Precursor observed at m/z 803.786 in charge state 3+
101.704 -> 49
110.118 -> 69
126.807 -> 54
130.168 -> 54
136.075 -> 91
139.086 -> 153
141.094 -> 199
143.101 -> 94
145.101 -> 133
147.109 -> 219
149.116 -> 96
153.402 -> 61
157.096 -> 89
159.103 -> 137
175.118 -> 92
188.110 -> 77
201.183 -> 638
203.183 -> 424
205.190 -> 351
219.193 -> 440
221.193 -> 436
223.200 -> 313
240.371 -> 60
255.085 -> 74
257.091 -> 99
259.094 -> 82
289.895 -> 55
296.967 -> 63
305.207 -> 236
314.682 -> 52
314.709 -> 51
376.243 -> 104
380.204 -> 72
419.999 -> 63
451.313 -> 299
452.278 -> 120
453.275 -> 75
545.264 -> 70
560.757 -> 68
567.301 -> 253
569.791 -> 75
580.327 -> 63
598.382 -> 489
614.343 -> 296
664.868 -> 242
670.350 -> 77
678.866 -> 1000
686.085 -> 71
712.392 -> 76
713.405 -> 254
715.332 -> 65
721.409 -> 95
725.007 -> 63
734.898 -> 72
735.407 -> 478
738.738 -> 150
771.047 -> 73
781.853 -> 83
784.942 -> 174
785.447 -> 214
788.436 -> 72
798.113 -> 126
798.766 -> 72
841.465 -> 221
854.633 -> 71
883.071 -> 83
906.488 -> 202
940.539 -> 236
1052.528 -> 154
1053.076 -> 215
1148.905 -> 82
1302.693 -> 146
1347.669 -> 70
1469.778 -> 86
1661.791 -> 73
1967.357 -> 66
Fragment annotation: b(6) 2+ at 678.866, y(2) at 598.382, b(7) 2+ at 735.407, y(1) at 451.313, b(5) 2+ at 614.343, y(3) at 713.405, b(2) at 567.301, y(5) at 940.539, tag ion at 305.207, y(4) at 841.465, b(8) 2+ 13C at 785.447, b(10) 2+ at 906.488, b(8) 2+ at 784.942, p-NH3 3+ at 798.113, b(1) at 452.278, b(6)-NH3 2+ at 670.350, b(1) 13C at 453.275
Best hit: (itraq8)-FDK(itraq8)NNEIVQDFK(itraq8)
Estimated confidence: high, 99%
Theoretical neutral mass: 2408.3468 Da
Intensity explained: 39%
Observed mass: 2408.336 Da
Stretches of unproven order: K3-N5

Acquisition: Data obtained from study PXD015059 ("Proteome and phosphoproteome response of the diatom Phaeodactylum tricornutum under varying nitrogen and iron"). The sample is from Phaeodactylum tricornutum. The sample: material: cells; fraction: fraction 4. Note that the instrument was LTQ Orbitrap Velos.